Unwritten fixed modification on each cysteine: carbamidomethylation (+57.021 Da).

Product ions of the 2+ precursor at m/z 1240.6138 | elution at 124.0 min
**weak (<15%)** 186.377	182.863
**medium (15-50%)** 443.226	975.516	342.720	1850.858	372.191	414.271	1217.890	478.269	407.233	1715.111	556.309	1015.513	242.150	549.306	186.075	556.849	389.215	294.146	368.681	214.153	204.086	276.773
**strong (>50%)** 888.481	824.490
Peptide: QLFALM[+15.9949]GNADEGELSPELAAIM[+15.9949]K, 90%
Theoretical neutral mass: 2479.1975 Da; Error: +6.3 ppm; Explained intensity: 65%; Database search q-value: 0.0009; From protein: Guanine nucleotide-binding protein G(i) subunit alpha (MEDL_25129, A0A8S3RSG3); Protein's organism: Mytilus edulis; Measured neutral mass: 2479.213 Da; Residues the ladder does not order: Q1-L2, A4-L14, P16-L18, M22-K23
Identified fragments:
m/z 294.15: y2+
m/z 407.23: y3+
m/z 478.27: y4+
m/z 549.31: y5+
m/z 888.48: y8+
m/z 975.52: y9+
m/z 242.15: b2+
m/z 389.22: b3+
m/z 414.27: y4-CH4SO+
m/z 824.49: y8-CH4SO+
m/z 372.19: b3-NH3+
m/z 443.23: b4-NH3+
m/z 556.31: b5-NH3+
m/z 214.15: a2+

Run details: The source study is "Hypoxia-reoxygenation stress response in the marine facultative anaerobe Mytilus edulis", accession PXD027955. The biological source of the sample is Mytilus edulis. Sample details: material: digestive gland mitochondria; extract: phosphoprotein enrichment; treatment: normoxic control. For digestion, trypsin was used. The mass spectrometer used for acquisition was Q Exactive.